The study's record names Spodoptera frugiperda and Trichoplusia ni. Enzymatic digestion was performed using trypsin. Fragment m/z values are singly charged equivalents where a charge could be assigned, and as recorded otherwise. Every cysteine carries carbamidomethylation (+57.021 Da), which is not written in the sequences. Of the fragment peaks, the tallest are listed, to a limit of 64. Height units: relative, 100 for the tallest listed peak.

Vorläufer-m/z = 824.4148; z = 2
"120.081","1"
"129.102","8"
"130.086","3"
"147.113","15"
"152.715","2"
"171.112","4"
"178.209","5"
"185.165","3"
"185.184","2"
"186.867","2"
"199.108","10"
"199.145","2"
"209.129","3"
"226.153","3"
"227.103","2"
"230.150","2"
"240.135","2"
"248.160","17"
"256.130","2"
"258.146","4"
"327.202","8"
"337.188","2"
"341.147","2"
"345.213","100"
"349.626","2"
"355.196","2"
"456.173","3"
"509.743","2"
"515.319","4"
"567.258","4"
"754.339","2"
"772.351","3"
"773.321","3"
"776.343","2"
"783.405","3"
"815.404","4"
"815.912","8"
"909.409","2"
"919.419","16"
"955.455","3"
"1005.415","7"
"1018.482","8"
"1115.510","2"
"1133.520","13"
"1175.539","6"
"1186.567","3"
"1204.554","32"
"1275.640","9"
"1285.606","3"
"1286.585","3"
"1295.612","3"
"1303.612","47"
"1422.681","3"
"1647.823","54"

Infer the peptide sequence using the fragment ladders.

The precursor appears at m/z 824.4148 with charge 2+; its neutral mass is 1646.815 Da.

The y ladder begins at 19.018 (water plus a proton) and is read from the C-terminus:
y1 147.113: +128.095 = K
y2 248.160: +101.047 = T
y3 345.213: +97.053 = P
y5 515.319: +170.106 = tentatively A + V, or G + L/I, order unknown
y(n) 1422.681: +907.362 = a gap, left open
Gap between the last y ion and the whole peptide (MH+): 225.14 = tentatively K + P, order unknown

b ions read from the N-terminal end; the starting point is a proton (1.007):
b2 226.153: +225.146 = tentatively K + P, order unknown
b3 355.196: +129.043 = E
b(n) 772.351: +417.155 = a gap, left open
b(n) 919.419: +147.068 = F
b(n) 1018.482: +99.063 = V
b(n) 1133.520: +115.038 = D
b(n) 1204.554: +71.034 = A
b(n) 1303.612: +99.058 = V
Beyond the last b ion, up to the whole peptide (MH+, less water): 326.20 = a gap, left open

Sequence with mass gaps: <225.146>E<417.155>FVDAVPTK.

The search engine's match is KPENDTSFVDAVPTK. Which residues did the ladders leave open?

225.146: KP, 225.148 by calculation
417.155: NDTS, 417.150 by calculation
Calculated mass 1646.815 Da; observed 1646.815 Da.

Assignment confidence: very strong
Peak identities: 120.081 (immonium F); 129.102 (y1-H2O); 130.086 (y1-NH3); 147.113 (y1); 171.112 (internal-AV); 199.108 (internal-PT); 209.129 (b2-NH3); 226.153 (b2); 227.103 (internal-PE); 230.150 (y2-H2O); 248.160 (y2); 327.202 (a3); 337.188 (b3-H2O); 341.147 (internal-PEN); 345.213 (y3); 355.196 (b3); 456.173 (internal-PEND); 509.743 (b9++); 515.319 (y5); 567.258 (b10++); 754.339 (b7-H2O); 772.351 (b7); 815.404 (precursor-H2O++); 815.912 (precursor-NH3++); 919.419 (b8); 1018.482 (b9); 1115.510 (b10-H2O); 1133.520 (b10); 1204.554 (b11); 1275.640 (y12-H2O); 1285.606 (b12-H2O); 1286.585 (b12-NH3); 1303.612 (b12); 1422.681 (y13); 1647.823 (precursor)